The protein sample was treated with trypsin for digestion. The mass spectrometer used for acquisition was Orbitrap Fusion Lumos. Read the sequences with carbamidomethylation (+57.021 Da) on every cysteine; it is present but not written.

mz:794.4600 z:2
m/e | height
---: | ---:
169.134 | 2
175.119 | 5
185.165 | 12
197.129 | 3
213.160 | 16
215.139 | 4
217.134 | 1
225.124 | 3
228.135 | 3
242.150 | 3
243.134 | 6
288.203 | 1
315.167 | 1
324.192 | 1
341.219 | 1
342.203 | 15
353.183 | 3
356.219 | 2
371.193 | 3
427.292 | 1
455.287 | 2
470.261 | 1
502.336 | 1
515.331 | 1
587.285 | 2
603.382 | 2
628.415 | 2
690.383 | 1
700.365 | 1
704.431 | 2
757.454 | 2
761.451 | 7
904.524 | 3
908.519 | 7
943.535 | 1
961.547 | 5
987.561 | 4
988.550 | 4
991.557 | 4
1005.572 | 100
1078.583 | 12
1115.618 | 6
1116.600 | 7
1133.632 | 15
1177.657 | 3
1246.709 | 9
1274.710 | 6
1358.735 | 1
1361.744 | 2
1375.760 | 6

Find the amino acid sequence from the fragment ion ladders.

In neutral form, the 2+ precursor at m/z 794.4600 has a mass of 1586.905 Da.

Starting from water plus a proton (19.018), the y series reads from the C-terminus:
y1 175.119: +156.101 = R
y2 288.203: +113.084 = L/I
y4 502.336: +214.133 = a gap, perhaps L/I + T
y5 603.382: +101.046 = T
y6 704.431: +101.049 = T
y7 761.451: +57.020 = G
y8 908.519: +147.068 = F
y9 1005.572: +97.053 = P
y10 1133.632: +128.060 = Q
y11 1246.709: +113.077 = L/I
y12 1375.760: +129.051 = E
Whole peptide (MH+) minus the last y ion: 212.15 = a gap, perhaps L/I + V

b series, read from the N-terminus, starting from a proton (1.007):
b2 213.160: +212.153 = a gap, perhaps L/I + V
b3 342.203: +129.043 = E
b4 455.287: +113.084 = L/I

So far the sequence reads [gap 212.153]ELQPFGTT[gap 214.133]LR, with masses in place of the unread parts. I and L are not distinguished.

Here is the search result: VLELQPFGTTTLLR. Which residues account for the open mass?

The gap of 212.153 is VL, calculated 212.152.
The gap of 214.133 is TL, calculated 214.132.
Peptide mass: 1586.903 Da (calculated).

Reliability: confident
Fragment ions: y1 = 175.119; y2 = 288.203; y4 = 502.336; y5 = 603.382; y6 = 704.431; y7 = 761.451; y8 = 908.519; y9 = 1005.572; y10 = 1133.632; y11 = 1246.709; y12 = 1375.760; b2 = 213.160; b3 = 342.203; b4 = 455.287; y9-H2O = 987.561; y9-NH3 = 988.550; y10-H2O = 1115.618; y10-NH3 = 1116.600; y12-NH3 = 1358.735; b3-H2O = 324.192; a2 = 185.165; a4 = 427.292; int(TL-H2O) = 197.129; int(TL) = 215.139; int(LE-H2O) = 225.124; int(LQ) = 242.150; int(LE) = 243.134; int(ELQ-H2O) = 353.183; int(LEL) = 356.219; int(ELQ) = 371.193